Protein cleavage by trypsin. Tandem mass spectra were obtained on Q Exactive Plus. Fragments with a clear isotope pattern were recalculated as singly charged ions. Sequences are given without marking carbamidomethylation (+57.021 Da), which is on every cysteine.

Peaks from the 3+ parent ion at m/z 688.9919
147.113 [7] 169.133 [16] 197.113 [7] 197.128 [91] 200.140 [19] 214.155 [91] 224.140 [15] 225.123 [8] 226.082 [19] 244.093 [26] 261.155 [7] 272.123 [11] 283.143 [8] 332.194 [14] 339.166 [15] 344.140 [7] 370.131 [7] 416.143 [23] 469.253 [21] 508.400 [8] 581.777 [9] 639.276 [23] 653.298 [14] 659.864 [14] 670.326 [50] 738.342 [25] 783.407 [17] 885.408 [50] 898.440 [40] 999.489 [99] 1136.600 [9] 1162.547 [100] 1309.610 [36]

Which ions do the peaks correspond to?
{"147.113": "y1+", "332.194": "y3+", "469.253": "y4+", "670.326": "y6+", "783.407": "y7+", "898.440": "y8+", "999.489": "y9+", "1162.547": "y10+", "581.777": "y10++", "1309.610": "y11+", "200.140": "y2-H2O+", "653.298": "y6-NH3+", "224.140": "b2-H2O+", "225.123": "b2-NH3+", "339.166": "b3-NH3+", "639.276": "b6-H2O+", "738.342": "b7-H2O+", "885.408": "b8-H2O+", "214.155": "a2+", "226.082": "int(NE-H2O)", "244.093": "int(NE)", "272.123": "int(GDV)", "416.143": "int(NEGD)"}

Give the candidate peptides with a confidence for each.
QINEGDVFYTDINSHNAK (0.99)

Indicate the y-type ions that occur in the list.
y1, y3, y4, y6, y7, y8, y9, y10 and y11.

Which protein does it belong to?
Probable translation initiation factor IF-2 (aIF-2, A0A060HQ01), residues 544 to 561.

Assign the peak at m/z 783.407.
m/z: 783.407 | Ion: y7+ | Description: the last 7 residues (INSHNAK), charge 1+